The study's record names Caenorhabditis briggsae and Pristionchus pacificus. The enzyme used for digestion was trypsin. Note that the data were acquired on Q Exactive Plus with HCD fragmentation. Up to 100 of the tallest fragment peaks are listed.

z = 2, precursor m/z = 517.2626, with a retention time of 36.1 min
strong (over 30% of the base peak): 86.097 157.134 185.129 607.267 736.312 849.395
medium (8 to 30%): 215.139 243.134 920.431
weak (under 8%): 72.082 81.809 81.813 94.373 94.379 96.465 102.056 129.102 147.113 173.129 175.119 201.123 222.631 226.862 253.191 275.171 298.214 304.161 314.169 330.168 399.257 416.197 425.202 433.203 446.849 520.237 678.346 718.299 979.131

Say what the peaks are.
175.12 -> y1 +R, 304.16 -> y2 +E, 433.20 -> y3 +E, 520.24 -> y4 +S, 607.27 -> y5 +S, 736.31 -> y6 +E, 849.40 -> y7 +I, 425.20 -> y7 2+, 920.43 -> y8 +A, 185.13 -> b2 +LA, 298.21 -> b3 +I, 718.30 -> y6-H2O, 416.20 -> y7-H2O 2+, 157.13 -> a2, 215.14 -> int(IE-CO), 243.13 -> int(IE), 314.17 -> int(AIE), 330.17 -> int(IES), 86.10 -> Imm-L/I, 102.06 -> Imm-E

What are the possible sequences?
{"LAIESSEER": "99%"}

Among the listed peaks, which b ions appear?
b2 and b3.

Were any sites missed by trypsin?
No site was missed.

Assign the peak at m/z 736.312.
The peak at m/z 736.312 belongs to y6, i.e. the last 6 residues (ESSEER), charge 1+.

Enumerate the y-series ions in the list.
y1, y2, y3, y4, y5, y6, y7 and y8.